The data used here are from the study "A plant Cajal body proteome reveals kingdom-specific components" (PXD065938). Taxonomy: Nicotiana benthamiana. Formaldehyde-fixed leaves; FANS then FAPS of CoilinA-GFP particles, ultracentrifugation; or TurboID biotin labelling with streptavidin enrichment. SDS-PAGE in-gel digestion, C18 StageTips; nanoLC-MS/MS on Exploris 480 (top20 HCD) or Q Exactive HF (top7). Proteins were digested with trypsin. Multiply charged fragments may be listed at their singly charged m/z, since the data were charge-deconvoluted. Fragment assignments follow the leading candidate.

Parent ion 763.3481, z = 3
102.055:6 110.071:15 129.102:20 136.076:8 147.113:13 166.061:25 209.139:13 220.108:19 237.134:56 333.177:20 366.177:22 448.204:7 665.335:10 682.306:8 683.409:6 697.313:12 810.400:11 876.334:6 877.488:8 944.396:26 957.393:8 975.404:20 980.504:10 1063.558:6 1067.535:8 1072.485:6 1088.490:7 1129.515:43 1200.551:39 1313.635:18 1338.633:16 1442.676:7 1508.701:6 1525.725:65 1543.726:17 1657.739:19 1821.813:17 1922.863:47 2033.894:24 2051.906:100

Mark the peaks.
  102.06 immonium E
  110.07 immonium H
  129.10 y1-18
  136.08 immonium Y
  147.11 y1
  209.14 a2
  237.13 b2
  333.18 y3
  366.18 b3
  448.20 y4
  682.31 y6
  944.40 y8
  957.39 b8-18
  975.40 b8
  1072.49 y9
  1088.49 b9
  1129.52 y10
  1200.55 y11
  1313.64 y12
  1442.68 y13
  1525.73 y14-18
  1543.73 y14
  1821.81 y16
  1922.86 y17
  2033.89 y18-18
  2051.91 y18

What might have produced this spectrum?
1. VHETYDTELAGKDFAYDGEK	near certain

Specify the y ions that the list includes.
y1, y3, y4, y6, y8, y9, y10, y11, y12, y13, y14, y16, y17 and y18.